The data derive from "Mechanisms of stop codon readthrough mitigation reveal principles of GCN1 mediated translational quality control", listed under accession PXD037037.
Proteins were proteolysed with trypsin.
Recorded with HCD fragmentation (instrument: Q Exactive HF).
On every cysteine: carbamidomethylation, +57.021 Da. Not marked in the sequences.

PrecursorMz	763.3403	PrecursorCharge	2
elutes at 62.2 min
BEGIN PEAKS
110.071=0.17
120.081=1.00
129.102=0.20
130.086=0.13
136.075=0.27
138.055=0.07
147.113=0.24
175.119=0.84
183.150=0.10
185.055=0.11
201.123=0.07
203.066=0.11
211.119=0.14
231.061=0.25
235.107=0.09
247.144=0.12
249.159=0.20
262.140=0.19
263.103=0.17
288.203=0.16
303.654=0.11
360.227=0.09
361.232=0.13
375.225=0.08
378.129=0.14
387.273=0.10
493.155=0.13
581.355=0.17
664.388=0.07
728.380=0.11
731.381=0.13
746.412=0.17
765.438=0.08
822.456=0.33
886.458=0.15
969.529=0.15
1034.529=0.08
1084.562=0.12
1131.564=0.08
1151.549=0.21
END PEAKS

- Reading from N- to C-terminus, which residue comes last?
  Arginine (R)

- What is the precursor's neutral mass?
  Neutral mass: 1524.666 Da; formula: (m/z − 1.00728) × 2.

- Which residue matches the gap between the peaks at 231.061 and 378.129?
  The gap amounts to 147.068; the matching residue is phenylalanine (F) at residue mass 147.068.

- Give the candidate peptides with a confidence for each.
  DDFDFGTM(+15.99)GHVIR, 99%

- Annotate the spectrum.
  110.07 (immonium H); 120.08 (immonium F); 175.12 (y(1)); 203.07 (a(2)); 231.06 (b(2)); 235.11 (int DF-CO); 263.10 (int DF); 288.20 (y(2)); 378.13 (b(3)); 387.27 (y(3)); 493.16 (b(4)); 581.36 (y(5)); 664.39 (y(6)-CH4SO); 728.38 (y(6)); 765.44 (y(7)-CH4SO); 822.46 (y(8)-CH4SO); 886.46 (y(8)); 969.53 (y(9)-CH4SO)